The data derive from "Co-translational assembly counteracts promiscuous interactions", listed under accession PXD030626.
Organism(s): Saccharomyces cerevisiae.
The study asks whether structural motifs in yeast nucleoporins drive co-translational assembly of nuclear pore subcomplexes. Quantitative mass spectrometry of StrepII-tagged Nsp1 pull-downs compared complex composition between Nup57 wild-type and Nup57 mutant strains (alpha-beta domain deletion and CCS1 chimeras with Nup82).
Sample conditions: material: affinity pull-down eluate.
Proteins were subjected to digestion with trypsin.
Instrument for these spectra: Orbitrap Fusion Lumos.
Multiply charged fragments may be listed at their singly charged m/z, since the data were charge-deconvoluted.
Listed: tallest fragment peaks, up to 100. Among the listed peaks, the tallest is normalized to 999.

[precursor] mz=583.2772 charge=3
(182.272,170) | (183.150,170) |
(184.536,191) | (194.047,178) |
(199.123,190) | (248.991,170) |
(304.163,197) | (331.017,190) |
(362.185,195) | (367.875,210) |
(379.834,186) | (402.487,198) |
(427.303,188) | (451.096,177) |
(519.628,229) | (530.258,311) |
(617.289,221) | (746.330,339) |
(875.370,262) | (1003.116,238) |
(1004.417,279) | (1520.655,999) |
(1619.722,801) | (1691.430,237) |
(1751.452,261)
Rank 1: KVMEQKEEESPEER (confidence 0.99)
Molecular formula: C71H118N20O29S
Monoisotopic mass: 1746.8094 Da
Error: +0.2 ppm
Share of listed intensity explained: 50%
Backbone bonds with an ion: 8 of 13
Protein match: General negative regulator of transcription subunit 3 (NOT3, P06102)
Residues: 535-548
Species: Saccharomyces cerevisiae
Annotation:
- 304.163: y2 +ER
- 530.258: y4 +PE
- 617.289: y5 +S
- 746.330: y6 +E
- 875.370: y7 +E
- 1004.417: y8 +E
- 1520.655: y12
- 1619.722: y13 +V